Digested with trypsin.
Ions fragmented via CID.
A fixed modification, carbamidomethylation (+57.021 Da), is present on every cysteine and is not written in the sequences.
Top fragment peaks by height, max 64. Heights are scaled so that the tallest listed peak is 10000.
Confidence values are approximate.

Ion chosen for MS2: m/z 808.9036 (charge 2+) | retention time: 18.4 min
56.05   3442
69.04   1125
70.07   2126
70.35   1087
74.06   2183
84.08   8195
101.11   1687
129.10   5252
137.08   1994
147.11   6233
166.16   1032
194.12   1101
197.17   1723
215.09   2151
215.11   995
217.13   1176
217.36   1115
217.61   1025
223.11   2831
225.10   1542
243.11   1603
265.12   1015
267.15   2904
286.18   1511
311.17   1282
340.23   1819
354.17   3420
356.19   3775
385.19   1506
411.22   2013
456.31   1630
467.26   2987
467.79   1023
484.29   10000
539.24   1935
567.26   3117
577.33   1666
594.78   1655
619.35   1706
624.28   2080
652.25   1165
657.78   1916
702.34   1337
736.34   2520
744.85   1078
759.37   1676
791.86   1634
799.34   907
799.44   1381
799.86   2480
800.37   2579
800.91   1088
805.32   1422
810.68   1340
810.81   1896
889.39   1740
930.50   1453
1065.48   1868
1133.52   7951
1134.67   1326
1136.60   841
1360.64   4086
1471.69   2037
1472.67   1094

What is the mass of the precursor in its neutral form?
A neutral mass of 1615.793 Da follows from (m/z − 1.00728) × 2.

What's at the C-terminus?
Lysine, K.

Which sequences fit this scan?
KQNIPFAEYDTYK [99%]

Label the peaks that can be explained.
| m/z | ion |
|---|---|
| 484.29 | b4+ |
| 84.08 | Imm-K-NH3 |
| 1133.52 | y9+ |
| 147.11 | y1+ |
| 129.10 | y1-H2O+ |
| 1360.64 | y11+ |
| 356.19 | b6-NH3++ |
| 354.17 | b3-NH3+ |
| 567.26 | y9++ |
| 467.26 | b4-NH3+ |
| 736.34 | y12-NH3++ |
| 74.06 | Imm-T |
| 70.07 | Imm-P |
| 1471.69 | y12-NH3+ |
| 411.22 | y3+ |
| 889.39 | y7+ |
| 101.11 | a1+ |
| 594.78 | b10-H2O++ |
| 243.11 | QN internal |
| 799.44 | b7+ |
| 744.85 | y12++ |

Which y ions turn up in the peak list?
y1, y3, y7, y9, y11 and y12.